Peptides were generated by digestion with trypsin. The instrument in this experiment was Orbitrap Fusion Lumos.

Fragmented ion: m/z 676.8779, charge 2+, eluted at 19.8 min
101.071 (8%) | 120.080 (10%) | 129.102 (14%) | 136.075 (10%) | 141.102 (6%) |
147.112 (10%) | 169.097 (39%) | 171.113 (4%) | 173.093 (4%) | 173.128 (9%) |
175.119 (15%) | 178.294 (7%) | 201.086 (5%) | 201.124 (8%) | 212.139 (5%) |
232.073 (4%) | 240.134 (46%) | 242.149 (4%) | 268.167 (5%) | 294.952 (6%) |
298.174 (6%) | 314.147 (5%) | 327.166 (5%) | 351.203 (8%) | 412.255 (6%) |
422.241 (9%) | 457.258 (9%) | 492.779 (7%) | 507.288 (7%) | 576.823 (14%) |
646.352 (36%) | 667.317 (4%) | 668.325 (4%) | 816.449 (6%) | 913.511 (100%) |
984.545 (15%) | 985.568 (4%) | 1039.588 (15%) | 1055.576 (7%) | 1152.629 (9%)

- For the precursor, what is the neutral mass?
  The calculation (m/z − 1.00728) × 2 returns 1351.741 Da.

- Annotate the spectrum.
  int PA-CO (141.102) | int PA (169.097) | int AV (171.113) | a2 (173.128) | y1 (175.119) | b2 (201.124) | int PAA (240.134) | int PAV (268.167) | b3 (298.174) | b4-H2O (351.203) | b5-H2O (422.241) | y9²⁺ (457.258) | y10²⁺ (492.779) | int PAAPAV (507.288) | y12²⁺ (576.823) | y6 (646.352) | y8 (816.449) | y9 (913.511) | y10 (984.545) | y11 (1055.576) | y12 (1152.629)

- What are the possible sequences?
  {"SLPAAPAVPSTSVR": "secure"}

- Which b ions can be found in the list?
  b2 and b3.

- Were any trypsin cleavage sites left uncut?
  It has none.

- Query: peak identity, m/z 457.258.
  m/z 457.258 = y9²⁺; the last 9 residues (PAVPSTSVR), charge 2+.

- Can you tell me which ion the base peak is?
  Peak m/z 913.511 -> y9: the last 9 residues (PAVPSTSVR), charge 1+.